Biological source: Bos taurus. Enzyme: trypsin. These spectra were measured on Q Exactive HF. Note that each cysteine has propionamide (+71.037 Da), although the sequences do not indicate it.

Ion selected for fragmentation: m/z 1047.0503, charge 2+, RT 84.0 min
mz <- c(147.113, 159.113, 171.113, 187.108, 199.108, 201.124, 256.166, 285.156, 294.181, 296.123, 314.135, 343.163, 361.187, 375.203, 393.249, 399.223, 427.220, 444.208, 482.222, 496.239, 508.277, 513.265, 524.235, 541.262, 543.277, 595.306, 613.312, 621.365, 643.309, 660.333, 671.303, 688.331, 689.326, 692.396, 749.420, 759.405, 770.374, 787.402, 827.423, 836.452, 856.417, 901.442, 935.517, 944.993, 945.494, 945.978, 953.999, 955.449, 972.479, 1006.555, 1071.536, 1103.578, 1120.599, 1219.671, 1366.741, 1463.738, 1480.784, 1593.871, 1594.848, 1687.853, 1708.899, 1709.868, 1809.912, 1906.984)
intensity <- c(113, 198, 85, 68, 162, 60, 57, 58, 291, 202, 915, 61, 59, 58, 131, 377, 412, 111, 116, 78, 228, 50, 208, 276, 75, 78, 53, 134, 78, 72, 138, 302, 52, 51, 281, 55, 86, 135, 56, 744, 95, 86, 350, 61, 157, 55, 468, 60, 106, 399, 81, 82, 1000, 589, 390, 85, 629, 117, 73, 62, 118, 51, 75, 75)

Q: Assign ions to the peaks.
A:
m/z 147.113: y1+ +K
m/z 294.181: y2+ +F
m/z 393.249: y3+ +V
m/z 508.277: y4+ +D
m/z 621.365: y5+ +L
m/z 692.396: y6+ +A
m/z 749.420: y7+ +G
m/z 836.452: y8+ +S
m/z 935.517: y9+ +V
m/z 1006.555: y10+ +A
m/z 1120.599: y11+ +N
m/z 1219.671: y12+ +V
m/z 1366.741: y13+ +F
m/z 1480.784: y14+ +N
m/z 1593.871: y15+ +I
m/z 1708.899: y16+ +D
m/z 1906.984: y18+ +PT
m/z 953.999: y18++
m/z 187.108: b2+ +SV
m/z 613.312: b6+
m/z 1103.578: y11-NH3+
m/z 1463.738: y14-NH3+
m/z 944.993: y18-H2O++
m/z 945.494: y18-NH3++
m/z 482.222: b5-H2O+
m/z 595.306: b6-H2O+
m/z 856.417: b8-H2O+
m/z 159.113: a2+
m/z 256.166: a3+
m/z 171.113: internal AV
m/z 199.108: internal PT
m/z 285.156: internal VNA
m/z 296.123: internal PTD-H2O
m/z 314.135: internal PTD
m/z 343.163: internal DIN
m/z 361.187: internal NFV
m/z 375.203: internal INF
m/z 399.223: internal ALDV
m/z 427.220: internal PTDI
m/z 444.208: internal TDIN
m/z 541.262: internal PTDIN
m/z 688.331: internal PTDINF

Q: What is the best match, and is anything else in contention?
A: SVPTDINFVNAVSGALDVFK
Reliability: 99%

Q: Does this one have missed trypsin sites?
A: No missed cleavages.